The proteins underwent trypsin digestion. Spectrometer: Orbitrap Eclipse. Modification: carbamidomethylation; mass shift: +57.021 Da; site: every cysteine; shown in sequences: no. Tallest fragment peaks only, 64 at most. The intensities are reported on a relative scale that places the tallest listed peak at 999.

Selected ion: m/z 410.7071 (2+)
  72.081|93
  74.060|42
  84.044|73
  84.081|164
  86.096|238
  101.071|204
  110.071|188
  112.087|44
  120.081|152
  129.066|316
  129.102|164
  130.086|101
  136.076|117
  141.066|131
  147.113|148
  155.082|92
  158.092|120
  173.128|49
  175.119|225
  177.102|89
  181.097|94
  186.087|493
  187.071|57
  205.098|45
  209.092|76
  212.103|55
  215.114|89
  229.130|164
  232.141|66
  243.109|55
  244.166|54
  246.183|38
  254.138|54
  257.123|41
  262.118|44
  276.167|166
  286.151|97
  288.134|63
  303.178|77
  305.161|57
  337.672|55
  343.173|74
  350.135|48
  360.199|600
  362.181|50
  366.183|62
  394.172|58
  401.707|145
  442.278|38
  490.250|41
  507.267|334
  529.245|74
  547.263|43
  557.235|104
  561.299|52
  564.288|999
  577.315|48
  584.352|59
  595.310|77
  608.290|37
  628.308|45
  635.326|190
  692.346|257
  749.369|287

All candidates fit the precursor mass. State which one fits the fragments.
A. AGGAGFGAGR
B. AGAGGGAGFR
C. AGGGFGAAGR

The answer is AGGAGFGAGR, option A. Matches (b and y ions) = 13 for A, 8 for B and 9 for C.

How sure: firm
Marked peaks: 101.071 is a2, 112.087 is immonium R-NH3, 120.081 is immonium F, 129.066 is b2, 158.092 is a3, 175.119 is y1, 177.102 is int GF-CO, 186.087 is b3, 205.098 is int GF, 215.114 is y2-NH3, 229.130 is a4, 232.141 is y2, 243.109 is int GGAG, 254.138 is y5++, 257.123 is b4, 262.118 is int GFG, 286.151 is y3-NH3, 303.178 is y3, 343.173 is y4-NH3, 360.199 is y4, 507.267 is y5, 547.263 is y6-NH3, 564.288 is y6, 635.326 is y7, 692.346 is y8, 749.369 is y9